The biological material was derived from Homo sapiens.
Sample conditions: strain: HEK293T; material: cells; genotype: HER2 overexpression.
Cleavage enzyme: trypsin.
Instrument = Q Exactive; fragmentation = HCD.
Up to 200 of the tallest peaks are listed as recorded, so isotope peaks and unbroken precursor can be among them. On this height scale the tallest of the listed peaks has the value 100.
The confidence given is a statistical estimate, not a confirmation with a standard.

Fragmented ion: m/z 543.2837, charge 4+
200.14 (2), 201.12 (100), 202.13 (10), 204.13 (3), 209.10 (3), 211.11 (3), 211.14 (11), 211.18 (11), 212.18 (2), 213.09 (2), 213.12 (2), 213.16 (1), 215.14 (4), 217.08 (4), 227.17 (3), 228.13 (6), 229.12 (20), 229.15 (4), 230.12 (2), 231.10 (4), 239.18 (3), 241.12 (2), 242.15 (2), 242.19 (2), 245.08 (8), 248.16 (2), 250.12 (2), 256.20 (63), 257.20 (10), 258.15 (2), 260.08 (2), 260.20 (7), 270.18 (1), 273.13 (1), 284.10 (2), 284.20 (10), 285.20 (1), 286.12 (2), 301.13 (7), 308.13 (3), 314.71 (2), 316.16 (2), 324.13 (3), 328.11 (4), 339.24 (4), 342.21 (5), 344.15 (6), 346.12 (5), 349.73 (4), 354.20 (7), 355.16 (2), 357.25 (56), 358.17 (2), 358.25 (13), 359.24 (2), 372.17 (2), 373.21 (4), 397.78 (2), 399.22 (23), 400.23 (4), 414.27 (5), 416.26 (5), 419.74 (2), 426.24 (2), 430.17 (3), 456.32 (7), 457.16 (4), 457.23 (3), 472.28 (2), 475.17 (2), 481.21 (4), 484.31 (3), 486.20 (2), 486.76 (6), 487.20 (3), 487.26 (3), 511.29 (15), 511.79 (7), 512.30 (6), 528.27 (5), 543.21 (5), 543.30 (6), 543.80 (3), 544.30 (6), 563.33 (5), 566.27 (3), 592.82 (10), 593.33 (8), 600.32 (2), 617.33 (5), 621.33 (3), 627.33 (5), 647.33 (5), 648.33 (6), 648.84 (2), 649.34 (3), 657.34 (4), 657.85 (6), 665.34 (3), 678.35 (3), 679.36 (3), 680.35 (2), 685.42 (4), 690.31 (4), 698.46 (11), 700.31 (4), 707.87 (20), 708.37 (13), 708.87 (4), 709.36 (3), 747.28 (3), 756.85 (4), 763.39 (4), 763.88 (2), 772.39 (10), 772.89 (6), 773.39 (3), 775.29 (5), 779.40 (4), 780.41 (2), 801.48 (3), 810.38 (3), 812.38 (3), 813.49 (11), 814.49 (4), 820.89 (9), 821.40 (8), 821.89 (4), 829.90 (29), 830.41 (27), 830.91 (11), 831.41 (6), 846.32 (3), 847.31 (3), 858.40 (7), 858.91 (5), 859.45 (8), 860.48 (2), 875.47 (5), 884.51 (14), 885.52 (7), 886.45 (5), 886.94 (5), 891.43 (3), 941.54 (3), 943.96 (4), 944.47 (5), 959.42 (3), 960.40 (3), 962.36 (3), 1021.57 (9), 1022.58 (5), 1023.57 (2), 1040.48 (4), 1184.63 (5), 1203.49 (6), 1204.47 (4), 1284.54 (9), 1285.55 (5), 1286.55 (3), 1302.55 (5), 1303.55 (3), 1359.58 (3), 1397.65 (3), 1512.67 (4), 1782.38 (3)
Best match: (cam)-LLDIDETEYHADGGKVPIK 0.65
Peak assignments: y2 at 260.20, y3 at 357.25, y4 at 456.32, y7 at 698.46, y7 2+ at 349.73, y8 at 813.49, y9 at 884.51, y10 at 1021.57, y10 2+ at 511.29, y11 at 1184.63, y11 2+ at 592.82, y12 2+ at 657.34, y13 2+ at 707.87, y14 2+ at 772.39, y15 2+ at 829.90, y16 2+ at 886.45, y17 2+ at 943.96, b2 at 284.20, b3 at 399.22, b5 at 627.33, y2-H2O at 242.19, y3-H2O at 339.24, y12-H2O 2+ at 648.33, y14-H2O 2+ at 763.39, y15-H2O 2+ at 820.89, a2 at 256.20, int. LD-CO at 201.12, int. HA at 209.10, int. PI at 211.14, int. ET-H2O at 213.09, int. DE-CO at 217.08, int. LD at 229.12, int. ET at 231.10, int. DE at 245.08, int. YH-CO at 273.13, int. YH at 301.13, int. HAD at 324.13, int. DET-H2O at 328.11, int. DID at 344.15, int. DET at 346.12, int. YHA at 372.17, int. EYH at 430.17, int. DETE at 475.17, int. YHAD at 487.20, int. LD-CO iso1 at 202.13, int. LD iso1 at 230.12, a2 iso1 at 257.20, b2 iso1 at 285.20, y3 iso1 at 358.25, b3 iso1 at 400.23, y10 2+ iso1 at 511.79, y10 2+ iso2 at 512.30, y11 2+ iso1 at 593.33, y12 2+ iso1 at 657.85, y13 2+ iso1 at 708.37, y13 2+ iso2 at 708.87, y14-H2O 2+ iso1 at 763.88, y14 2+ iso1 at 772.89, y14 2+ iso2 at 773.39, y8 iso1 at 814.49, y15-H2O 2+ iso1 at 821.40, y15 2+ iso1 at 830.41, y15 2+ iso2 at 830.91, y15 2+ iso3 at 831.41, y9 iso1 at 885.52, y16 2+ iso1 at 886.94, y10 iso1 at 1022.58